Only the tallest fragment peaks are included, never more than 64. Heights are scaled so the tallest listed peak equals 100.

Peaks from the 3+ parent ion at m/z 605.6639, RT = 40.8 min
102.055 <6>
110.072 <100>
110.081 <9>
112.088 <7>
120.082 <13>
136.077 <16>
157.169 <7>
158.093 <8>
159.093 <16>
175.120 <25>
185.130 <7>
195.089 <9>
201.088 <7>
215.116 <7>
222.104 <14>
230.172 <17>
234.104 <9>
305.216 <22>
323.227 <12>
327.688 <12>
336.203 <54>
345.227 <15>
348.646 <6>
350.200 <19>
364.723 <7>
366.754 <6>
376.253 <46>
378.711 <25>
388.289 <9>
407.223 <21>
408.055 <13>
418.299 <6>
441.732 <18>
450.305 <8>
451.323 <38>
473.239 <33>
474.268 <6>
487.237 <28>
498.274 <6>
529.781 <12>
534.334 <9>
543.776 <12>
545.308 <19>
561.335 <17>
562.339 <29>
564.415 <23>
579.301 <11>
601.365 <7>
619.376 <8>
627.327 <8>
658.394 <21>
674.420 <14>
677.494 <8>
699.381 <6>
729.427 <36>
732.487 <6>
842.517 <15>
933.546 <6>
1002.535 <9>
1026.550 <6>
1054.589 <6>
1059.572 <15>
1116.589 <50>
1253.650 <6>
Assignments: y1 +R = 175.120, y3 +LG = 345.227, y4 +E = 474.268, y5 +A = 545.308, y6 +L = 658.394, y7 +A = 729.427, y8 +L = 842.517, y9 +C[+57.0215] = 1002.535, y10 +G = 1059.572, y11 +G = 1116.589, y12 +H = 1253.650, y12++ = 627.327, b1 +[+304.2071]-A = 376.253, b2 +W = 562.339, b3 +H = 699.381, b3++ = 350.200, b4++ +G = 378.711, b5++ +G = 407.223, b6++ +C[+57.0215] = 487.237, b7++ +L = 543.776, b8++ +A = 579.301, y1-NH3 = 158.093, y2-NH3 = 215.116, a2 = 534.334, int(LA) = 185.130, int(HG) = 195.089, int(AE) = 201.088, immonium E = 102.055, immonium H = 110.072, immonium R-NH3 = 112.088, immonium W = 159.093, whole tag = 305.216
Match: [+304.2071]-AWHGGC[+57.0215]LALAELGR (99%)
Mods: a TMTpro tag on the N-terminus and carbamidomethylation on C6; Theoretical neutral mass: 1813.9582 Da; Matched intensity: 59%; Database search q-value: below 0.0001; From protein: Tubulin-specific chaperone D (Tbcd, Q8BYA0); Position in protein: 417-430; Taxon: Mus musculus; Neutral mass: 1813.970 Da

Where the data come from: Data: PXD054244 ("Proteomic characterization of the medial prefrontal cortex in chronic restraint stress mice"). Sample source (organism): Mus musculus. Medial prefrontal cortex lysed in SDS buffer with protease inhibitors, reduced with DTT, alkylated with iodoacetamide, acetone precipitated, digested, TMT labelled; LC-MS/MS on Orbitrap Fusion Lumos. Sample details: material: medial prefrontal cortex. The protein sample was treated with trypsin for digestion. Mass spectrometer: Orbitrap Fusion Lumos.